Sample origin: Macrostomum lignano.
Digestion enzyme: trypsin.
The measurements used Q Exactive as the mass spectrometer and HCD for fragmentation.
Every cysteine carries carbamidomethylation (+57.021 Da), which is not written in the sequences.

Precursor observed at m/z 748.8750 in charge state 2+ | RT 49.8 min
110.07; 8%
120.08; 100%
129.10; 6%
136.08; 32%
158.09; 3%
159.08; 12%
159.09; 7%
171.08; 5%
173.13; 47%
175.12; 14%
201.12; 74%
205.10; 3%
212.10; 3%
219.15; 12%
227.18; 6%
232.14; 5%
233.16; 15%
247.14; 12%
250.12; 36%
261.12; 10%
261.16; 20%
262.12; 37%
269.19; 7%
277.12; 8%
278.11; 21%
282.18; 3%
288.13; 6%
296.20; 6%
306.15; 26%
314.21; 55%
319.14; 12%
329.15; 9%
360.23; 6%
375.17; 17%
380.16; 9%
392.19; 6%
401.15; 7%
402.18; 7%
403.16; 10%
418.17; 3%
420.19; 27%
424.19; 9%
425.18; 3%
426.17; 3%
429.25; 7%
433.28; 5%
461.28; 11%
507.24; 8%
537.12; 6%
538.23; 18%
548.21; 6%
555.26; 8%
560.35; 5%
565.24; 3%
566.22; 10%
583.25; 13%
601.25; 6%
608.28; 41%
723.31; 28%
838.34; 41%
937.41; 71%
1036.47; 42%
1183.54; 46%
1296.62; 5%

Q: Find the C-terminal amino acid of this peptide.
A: Arginine (R).

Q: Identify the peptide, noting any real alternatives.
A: SLIFVVDDTGSMGR
Confidence: 99%
Lower-ranked matches: none close

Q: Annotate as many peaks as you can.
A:
  175.12 y1
  232.14 y2
  507.24 y5
  608.28 y6
  723.31 y7
  838.34 y8
  937.41 y9
  1036.47 y10
  1183.54 y11
  1296.62 y12
  201.12 b2
  314.21 b3
  461.28 b4
  560.35 b5
  158.09 y1-NH3
  296.20 b3-H2O
  173.13 a2
  433.28 a4
  159.08 internal TG
  219.15 internal FV-CO
  227.18 internal LI
  233.16 internal IF-CO
  247.14 internal FV
  261.16 internal IF
  360.23 internal IFV
  120.08 F immonium

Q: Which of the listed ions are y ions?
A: y1, y2, y5, y6, y7, y8, y9, y10, y11 and y12.

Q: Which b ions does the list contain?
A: b2, b3, b4 and b5.

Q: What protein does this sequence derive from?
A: VWFA domain-containing protein (A0A1I8J3N9), residues 233 to 246 (other genes whose proteins hold it: 9).

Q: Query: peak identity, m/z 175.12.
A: At m/z 175.12: y1, corresponding to the last residue (R), charge 1+.